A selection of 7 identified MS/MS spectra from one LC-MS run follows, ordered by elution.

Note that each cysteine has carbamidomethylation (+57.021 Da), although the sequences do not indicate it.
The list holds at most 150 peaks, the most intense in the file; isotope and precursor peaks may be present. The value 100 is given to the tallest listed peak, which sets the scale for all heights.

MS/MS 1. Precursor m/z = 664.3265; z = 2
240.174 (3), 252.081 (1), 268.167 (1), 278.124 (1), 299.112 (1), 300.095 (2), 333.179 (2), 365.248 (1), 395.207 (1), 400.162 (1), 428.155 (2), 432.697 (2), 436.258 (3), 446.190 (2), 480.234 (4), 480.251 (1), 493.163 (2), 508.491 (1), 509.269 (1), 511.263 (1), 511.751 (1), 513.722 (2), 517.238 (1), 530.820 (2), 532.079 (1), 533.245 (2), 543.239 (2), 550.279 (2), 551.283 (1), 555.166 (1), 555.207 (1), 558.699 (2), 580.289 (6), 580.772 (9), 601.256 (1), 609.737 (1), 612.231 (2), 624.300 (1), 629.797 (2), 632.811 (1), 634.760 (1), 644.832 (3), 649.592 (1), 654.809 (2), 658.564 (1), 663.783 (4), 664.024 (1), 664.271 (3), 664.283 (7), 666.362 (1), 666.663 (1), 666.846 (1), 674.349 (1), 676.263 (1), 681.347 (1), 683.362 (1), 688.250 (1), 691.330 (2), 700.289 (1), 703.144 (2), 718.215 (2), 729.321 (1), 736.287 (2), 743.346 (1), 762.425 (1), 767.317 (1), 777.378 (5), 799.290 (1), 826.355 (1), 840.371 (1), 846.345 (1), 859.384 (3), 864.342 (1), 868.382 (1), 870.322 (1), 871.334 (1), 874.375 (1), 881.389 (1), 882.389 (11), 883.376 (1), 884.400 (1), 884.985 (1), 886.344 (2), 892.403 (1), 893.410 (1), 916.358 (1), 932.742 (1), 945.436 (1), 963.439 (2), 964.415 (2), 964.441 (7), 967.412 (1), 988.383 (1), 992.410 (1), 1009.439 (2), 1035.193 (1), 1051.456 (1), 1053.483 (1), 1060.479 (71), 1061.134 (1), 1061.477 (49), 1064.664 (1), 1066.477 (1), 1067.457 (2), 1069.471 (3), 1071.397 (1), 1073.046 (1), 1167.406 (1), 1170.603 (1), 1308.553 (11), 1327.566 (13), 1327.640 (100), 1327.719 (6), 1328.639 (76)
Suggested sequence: APVPADSNSGVGEK
Confidence: fairly confident
Identified fragments: 333.179: y3, 777.378: y8, 892.403: y9, 963.439: y10, 580.289: y12 2+, 268.167: b3, 436.258: b5, 945.436: y10-H2O, 240.174: a3, 480.251: internal-PVPAD

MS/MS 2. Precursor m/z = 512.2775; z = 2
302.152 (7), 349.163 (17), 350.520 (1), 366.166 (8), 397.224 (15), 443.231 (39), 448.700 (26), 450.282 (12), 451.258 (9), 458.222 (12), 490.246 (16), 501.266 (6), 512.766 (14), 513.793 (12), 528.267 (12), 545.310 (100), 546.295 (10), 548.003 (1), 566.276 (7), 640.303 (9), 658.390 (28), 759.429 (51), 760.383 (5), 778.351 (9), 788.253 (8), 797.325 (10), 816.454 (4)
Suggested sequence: YTTIPTTAR
Confidence: fairly confident
Identified fragments: 545.310: y5, 658.390: y6, 759.429: y7, 366.166: b3, 760.383: b7-H2O

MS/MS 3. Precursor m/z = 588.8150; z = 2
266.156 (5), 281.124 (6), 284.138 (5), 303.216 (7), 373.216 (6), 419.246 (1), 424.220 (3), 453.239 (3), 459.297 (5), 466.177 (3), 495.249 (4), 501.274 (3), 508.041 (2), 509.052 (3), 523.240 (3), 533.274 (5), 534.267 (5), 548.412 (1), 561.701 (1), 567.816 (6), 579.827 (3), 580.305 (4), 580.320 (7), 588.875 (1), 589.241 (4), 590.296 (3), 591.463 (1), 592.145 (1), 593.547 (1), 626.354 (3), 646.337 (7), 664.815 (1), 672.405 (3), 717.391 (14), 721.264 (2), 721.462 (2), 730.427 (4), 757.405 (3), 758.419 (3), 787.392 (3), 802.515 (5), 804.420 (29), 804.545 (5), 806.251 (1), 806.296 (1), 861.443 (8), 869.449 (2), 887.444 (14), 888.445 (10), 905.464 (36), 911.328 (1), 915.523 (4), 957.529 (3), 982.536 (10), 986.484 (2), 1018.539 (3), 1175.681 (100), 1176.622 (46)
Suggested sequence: SALTSALDDKR
Confidence: confident
Identified fragments: 303.216: y2, 533.274: y4, 717.391: y6, 804.420: y7, 905.464: y8, 453.239: y8 2+, 1018.539: y9, 373.216: b4, 787.392: y7-NH3, 887.444: y8-H2O, 501.274: y9-NH3 2+, 626.354: b7-H2O, 580.305: prec-NH3 2+, 1176.622: prec, 888.445: y8-H2O M+1

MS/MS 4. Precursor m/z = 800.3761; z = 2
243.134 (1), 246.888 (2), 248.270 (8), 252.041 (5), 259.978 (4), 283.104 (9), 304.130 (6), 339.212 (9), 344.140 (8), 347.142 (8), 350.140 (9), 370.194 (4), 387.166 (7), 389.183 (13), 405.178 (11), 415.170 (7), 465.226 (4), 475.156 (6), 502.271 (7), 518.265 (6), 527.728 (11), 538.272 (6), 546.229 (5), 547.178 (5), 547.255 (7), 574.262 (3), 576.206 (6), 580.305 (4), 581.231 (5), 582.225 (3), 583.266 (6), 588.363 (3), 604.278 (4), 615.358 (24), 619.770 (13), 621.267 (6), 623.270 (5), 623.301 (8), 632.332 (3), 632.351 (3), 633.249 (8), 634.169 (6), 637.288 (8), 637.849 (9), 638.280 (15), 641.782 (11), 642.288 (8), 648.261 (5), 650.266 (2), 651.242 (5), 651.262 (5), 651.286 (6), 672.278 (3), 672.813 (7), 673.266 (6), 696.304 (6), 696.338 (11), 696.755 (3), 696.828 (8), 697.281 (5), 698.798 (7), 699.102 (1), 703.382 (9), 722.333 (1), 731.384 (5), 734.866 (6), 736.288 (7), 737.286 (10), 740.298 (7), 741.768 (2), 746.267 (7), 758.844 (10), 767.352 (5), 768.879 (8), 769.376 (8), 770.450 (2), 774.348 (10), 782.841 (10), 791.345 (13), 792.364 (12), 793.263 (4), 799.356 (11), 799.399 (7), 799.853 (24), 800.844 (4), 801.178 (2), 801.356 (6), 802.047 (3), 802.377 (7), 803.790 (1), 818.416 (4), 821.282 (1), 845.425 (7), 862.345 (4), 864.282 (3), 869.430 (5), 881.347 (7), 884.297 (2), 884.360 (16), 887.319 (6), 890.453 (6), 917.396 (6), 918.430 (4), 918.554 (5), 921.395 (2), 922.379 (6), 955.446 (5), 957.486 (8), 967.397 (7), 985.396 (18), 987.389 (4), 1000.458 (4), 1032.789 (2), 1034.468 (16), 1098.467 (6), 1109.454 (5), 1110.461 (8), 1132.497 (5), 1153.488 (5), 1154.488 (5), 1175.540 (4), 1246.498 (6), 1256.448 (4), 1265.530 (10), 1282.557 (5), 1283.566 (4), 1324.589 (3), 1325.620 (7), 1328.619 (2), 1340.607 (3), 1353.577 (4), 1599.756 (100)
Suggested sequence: MKELLSMEEM[Oxidation]NTK
Confidence: fairly confident
Close rivals: MKELLSM[Oxidation]EEMNTK (doubtful)
Identified fragments for the first candidate: 638.280: y5, 985.396: y8, 1098.467: y9, 1340.607: y11, 734.866: y12 2+, 389.183: b3, 502.271: b4, 615.358: b5, 619.770: b10 2+, 621.267: y5-NH3, 881.347: y7-NH3, 921.395: y8-CH4SO, 967.397: y8-H2O

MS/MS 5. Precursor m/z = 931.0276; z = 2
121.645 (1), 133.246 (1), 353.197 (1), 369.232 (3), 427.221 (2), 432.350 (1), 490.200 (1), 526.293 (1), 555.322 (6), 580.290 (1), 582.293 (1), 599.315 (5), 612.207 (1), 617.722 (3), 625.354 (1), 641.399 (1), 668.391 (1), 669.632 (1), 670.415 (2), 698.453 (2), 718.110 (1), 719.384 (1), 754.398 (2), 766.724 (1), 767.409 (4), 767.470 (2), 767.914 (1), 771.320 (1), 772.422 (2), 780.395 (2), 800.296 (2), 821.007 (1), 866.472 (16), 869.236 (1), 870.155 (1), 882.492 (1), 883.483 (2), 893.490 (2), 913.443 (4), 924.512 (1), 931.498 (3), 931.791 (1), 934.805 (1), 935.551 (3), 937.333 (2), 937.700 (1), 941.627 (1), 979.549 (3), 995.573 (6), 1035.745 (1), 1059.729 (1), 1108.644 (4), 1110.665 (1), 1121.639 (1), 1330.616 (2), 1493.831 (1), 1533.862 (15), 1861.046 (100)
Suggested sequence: VEVPLSEKLPAVTEPPR
Confidence: fairly confident
Identified fragments: 599.315: y5, 866.472: y8, 979.549: y9, 1533.862: y14, 625.354: b6, 754.398: b7, 882.492: b8, 995.573: b9, 582.293: y5-NH3, 1861.046: prec, 427.221: internal-PLSE

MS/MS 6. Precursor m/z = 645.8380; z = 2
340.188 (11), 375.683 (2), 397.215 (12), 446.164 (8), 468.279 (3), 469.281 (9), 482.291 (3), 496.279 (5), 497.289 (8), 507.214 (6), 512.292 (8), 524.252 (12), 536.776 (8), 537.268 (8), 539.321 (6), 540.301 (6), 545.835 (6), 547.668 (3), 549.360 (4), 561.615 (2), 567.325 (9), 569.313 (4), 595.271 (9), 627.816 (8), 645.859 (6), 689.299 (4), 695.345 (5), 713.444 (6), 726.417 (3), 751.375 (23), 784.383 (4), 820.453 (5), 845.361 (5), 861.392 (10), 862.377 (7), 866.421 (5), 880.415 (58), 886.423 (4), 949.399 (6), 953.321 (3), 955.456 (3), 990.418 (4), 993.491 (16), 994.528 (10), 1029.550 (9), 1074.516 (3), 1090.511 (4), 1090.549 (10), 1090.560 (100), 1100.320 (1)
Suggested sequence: SLPLEGVAFDSR
Confidence: fairly confident
Identified fragments: 524.252: y4, 595.271: y5, 751.375: y7, 880.415: y8, 993.491: y9, 1090.549: y10, 540.301: b5, 507.214: y4-NH3, 536.776: y10-H2O 2+, 537.268: y10-NH3 2+, 340.188: internal-PLE, 496.279: internal-PLEGV

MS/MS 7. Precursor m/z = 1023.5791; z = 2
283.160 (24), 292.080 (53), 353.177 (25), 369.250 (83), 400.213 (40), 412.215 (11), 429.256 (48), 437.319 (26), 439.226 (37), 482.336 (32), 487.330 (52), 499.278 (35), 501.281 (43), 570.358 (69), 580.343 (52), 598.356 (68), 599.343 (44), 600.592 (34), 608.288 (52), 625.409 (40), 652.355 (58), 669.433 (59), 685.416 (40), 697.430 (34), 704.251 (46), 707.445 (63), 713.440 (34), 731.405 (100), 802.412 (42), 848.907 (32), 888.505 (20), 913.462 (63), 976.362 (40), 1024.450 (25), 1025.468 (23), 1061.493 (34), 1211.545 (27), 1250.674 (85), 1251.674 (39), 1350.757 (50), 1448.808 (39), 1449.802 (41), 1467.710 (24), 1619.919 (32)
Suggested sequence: SQLVAVVVPDPEVLVPWAK
Confidence: fairly confident
Identified fragments: 501.281: y4, 713.440: y6, 1250.674: y11, 1448.808: y13, 499.278: b5, 598.356: b6, 697.430: b7, 580.343: b6-H2O, 570.358: a6, 669.433: a7, 369.250: internal-VAVV, 1251.674: y11 M+1, 1449.802: y13 M+1

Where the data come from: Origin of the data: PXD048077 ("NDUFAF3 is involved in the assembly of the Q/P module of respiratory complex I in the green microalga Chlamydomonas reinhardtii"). The analysed material came from Chlamydomonas reinhardtii. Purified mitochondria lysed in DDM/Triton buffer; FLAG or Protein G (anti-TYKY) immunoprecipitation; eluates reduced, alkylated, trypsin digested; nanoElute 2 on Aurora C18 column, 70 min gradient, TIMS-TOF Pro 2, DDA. The proteins were cleaved with trypsin. Mass spectrometer: Q Exactive.